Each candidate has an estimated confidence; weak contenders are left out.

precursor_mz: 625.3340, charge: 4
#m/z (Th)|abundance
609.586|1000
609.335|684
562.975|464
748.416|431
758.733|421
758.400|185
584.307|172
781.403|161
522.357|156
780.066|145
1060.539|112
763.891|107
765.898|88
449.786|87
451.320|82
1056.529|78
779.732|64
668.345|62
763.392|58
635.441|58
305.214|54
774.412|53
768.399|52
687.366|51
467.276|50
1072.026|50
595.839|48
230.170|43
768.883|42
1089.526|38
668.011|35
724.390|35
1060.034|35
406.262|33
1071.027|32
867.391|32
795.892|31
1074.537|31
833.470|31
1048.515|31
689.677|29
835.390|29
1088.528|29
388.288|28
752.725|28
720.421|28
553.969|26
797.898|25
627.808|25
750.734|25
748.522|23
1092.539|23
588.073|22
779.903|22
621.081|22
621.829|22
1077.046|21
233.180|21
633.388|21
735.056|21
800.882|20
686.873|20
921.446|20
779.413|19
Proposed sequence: no reliable match
Observed mass: 2497.307 Da

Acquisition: Sample species: Mus musculus. Recorded for this sample: extract: streptavidin-enriched biotinylated proteins; fraction: fraction 4. Enzymatic digestion was performed using trypsin. Ions fragmented via HCD.